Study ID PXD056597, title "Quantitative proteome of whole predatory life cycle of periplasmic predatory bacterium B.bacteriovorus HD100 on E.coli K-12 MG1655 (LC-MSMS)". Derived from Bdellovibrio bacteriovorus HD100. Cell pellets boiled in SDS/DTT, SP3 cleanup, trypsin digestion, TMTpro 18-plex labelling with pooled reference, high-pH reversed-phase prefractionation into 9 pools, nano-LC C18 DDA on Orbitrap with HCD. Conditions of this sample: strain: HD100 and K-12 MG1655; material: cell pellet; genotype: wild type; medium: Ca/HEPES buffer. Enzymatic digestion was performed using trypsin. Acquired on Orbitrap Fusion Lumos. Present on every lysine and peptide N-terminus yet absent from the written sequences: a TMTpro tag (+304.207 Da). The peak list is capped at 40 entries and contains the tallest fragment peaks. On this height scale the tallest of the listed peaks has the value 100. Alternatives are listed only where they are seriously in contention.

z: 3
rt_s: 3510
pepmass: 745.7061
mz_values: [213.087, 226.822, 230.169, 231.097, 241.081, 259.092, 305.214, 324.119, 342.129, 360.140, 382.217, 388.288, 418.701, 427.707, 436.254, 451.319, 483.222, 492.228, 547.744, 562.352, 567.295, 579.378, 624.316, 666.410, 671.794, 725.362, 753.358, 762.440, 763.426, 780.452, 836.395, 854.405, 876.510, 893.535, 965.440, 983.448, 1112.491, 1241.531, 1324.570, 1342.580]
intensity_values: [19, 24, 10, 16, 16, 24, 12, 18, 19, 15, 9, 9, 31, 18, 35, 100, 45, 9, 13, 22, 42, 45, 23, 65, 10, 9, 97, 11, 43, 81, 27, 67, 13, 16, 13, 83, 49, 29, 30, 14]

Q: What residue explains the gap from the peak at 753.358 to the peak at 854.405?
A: Observed 101.047, residue mass 101.048, matched to threonine (T).

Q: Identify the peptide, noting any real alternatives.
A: MMGETEEETLNSQK (very high)

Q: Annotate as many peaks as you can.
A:
internal ET-H2O	213.087
internal ET	231.097
internal EE-H2O	241.081
internal EE	259.092
intact tag	305.214
internal ETE-H2O	342.129
internal ETE	360.140
y4-NH3(2+)	382.217
b1	436.254
y1	451.319
y2-NH3	562.352
b2	567.295
y2	579.378
b3	624.316
y3	666.410
a4	725.362
b4	753.358
y4-H2O	762.440
y4-NH3	763.426
y4	780.452
b5-H2O	836.395
b5	854.405
y5-NH3	876.510
y5	893.535
b6-H2O	965.440
b6	983.448
b7	1112.491
b8	1241.531
b9-H2O	1324.570
b9	1342.580

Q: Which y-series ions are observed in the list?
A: y1, y2, y3, y4 and y5.

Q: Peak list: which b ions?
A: b1, b2, b3, b4, b5, b6, b7, b8 and b9.